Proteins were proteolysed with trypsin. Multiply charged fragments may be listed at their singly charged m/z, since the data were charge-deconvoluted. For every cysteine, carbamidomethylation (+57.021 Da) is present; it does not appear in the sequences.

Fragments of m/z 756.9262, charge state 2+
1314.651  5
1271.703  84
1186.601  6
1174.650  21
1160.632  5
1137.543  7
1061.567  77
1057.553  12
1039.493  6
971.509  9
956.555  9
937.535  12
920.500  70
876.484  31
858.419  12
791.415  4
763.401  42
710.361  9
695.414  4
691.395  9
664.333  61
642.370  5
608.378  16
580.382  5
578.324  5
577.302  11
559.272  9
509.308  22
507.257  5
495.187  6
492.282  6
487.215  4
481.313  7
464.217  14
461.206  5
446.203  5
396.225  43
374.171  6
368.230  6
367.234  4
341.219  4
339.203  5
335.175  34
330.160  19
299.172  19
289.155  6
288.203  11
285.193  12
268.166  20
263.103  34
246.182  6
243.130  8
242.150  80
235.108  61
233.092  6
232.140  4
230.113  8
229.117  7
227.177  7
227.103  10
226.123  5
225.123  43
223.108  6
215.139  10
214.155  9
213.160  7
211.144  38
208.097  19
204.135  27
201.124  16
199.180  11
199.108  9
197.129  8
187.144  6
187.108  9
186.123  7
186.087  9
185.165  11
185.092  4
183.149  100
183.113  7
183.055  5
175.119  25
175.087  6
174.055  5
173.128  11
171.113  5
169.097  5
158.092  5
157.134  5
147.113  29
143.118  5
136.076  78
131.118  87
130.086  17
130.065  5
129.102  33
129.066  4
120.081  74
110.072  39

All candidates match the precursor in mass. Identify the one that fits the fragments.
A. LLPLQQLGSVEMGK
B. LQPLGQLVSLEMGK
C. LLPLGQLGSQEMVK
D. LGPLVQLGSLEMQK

The peptide is LQPLGQLVSLEMGK (B). Tally of matched b and y ions: 5 for A, 14 for B, 3 for C and 4 for D.

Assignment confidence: 99%
Assigned peaks: y1 = 147.113, y2 = 204.135, y3 = 335.175, y4 = 464.217, y5 = 577.302, y6 = 664.333, y7 = 763.401, y8 = 876.484, y10 = 1061.567, y11 = 1174.650, y12 = 1271.703, b2 = 242.150, b3 = 339.203, b5 = 509.308, y1-H2O = 129.102, y1-NH3 = 130.086, y2-H2O = 186.123, y2-NH3 = 187.108, y4-H2O = 446.203, b2-NH3 = 225.123, b5-NH3 = 492.282, a2 = 214.155, a5 = 481.313, internal PLG = 268.166, internal LGQ = 299.172, internal QLV = 341.219, internal LEM = 374.171, internal QPLG = 396.225, internal SLEM = 461.206, internal PLGQLV = 608.378